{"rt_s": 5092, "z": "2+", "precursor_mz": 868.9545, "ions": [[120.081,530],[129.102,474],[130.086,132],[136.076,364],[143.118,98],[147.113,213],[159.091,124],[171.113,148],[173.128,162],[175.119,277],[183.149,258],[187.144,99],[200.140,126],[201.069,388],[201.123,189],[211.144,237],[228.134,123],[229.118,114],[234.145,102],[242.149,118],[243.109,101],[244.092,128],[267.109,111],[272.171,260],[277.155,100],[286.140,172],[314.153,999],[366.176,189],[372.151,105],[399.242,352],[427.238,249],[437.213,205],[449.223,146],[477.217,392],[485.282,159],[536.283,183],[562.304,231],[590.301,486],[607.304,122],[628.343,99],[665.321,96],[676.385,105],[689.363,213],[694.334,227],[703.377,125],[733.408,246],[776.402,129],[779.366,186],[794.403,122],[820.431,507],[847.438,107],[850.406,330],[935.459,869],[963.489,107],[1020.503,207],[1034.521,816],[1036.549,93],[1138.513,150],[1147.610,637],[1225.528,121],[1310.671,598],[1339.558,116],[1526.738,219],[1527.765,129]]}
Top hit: LPCIYLVDSGGAYLPR 0.99
PTMs: none
Calculated monoisotopic mass: 1735.8967 Da
Precursor mass error: -1.3 ppm
Matched intensity: 52%
Bonds covered: 9 of 15
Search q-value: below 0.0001
Species: Homo sapiens
Measured neutral mass: 1735.894 Da
Order not shown by the fragments: L1-P2, S9-L14
Annotated peaks: 136.08 -> imm Y, 175.12 -> y1, 183.15 -> a2, 201.07 -> int. PC, 211.14 -> b2, 272.17 -> y2, 277.16 -> int. IY, 314.15 -> b3, 399.24 -> a4, 427.24 -> b4, 477.22 -> int. PCIY, 562.30 -> a5, 590.30 -> b5, 820.43 -> y8, 935.46 -> y9, 1034.52 -> y10, 1147.61 -> y11, 1310.67 -> y12

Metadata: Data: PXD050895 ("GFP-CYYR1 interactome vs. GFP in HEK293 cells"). Source organism: Homo sapiens. Experimental condition: strain: HEK293; material: cell lysate; extract: GFP-Trap affinity pull-down. Cleavage enzyme: trypsin. Spectra were recorded on Q Exactive HF-X using HCD fragmentation.